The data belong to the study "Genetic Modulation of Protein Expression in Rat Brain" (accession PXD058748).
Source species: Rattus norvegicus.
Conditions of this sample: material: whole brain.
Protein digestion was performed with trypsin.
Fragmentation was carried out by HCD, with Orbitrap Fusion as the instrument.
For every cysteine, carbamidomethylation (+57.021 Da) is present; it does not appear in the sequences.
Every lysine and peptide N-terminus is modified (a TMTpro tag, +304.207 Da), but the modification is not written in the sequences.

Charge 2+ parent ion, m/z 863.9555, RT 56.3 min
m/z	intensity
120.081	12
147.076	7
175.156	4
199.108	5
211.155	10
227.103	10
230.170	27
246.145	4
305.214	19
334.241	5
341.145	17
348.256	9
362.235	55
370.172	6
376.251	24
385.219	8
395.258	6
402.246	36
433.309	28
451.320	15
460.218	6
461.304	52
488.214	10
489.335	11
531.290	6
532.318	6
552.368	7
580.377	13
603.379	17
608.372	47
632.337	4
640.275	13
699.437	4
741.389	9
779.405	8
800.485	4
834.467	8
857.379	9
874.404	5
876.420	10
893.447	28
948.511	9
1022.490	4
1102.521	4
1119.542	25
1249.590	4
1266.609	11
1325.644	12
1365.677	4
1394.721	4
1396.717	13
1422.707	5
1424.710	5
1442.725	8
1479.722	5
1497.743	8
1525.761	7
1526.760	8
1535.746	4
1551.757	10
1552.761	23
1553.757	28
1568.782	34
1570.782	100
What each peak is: y1 +Q = 147.076; y2 +V = 246.145; y3 +R = 402.246; y4 +E = 531.290; y5 +T = 632.337; y6 +F = 779.405; y7 +N = 893.447; y8 +E = 1022.490; y9 +P = 1119.542; y10 +F = 1266.609; y11 +V = 1365.677; b1 +G = 362.235; b2 +V = 461.304; b3 +F = 608.372; b5 +PE = 834.467; b6 +N = 948.511; b10²⁺ = 741.389; y3-NH3 = 385.219; y7-NH3 = 876.420; y9-NH3 = 1102.521; y10-NH3 = 1249.590; a1 = 334.241; a2 = 433.309; a3 = 580.377; int. PE-CO = 199.108; int. PE = 227.103; int. PEN = 341.145; int. FPEN = 488.214; imm. F = 120.081; tag ion = 305.214
First choice: GVFPENFTERVQ
Estimated probability: 99%
Modifications: only the fixed ones
Chemical formula: C72[13C]7H120N18[15N]2O23
Theoretical neutral mass: 1725.9011 Da
Precursor error: -2.7 ppm
Matched intensity: 50%
Bond coverage: 11 of 11
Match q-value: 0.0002
Measured neutral mass: 1725.896 Da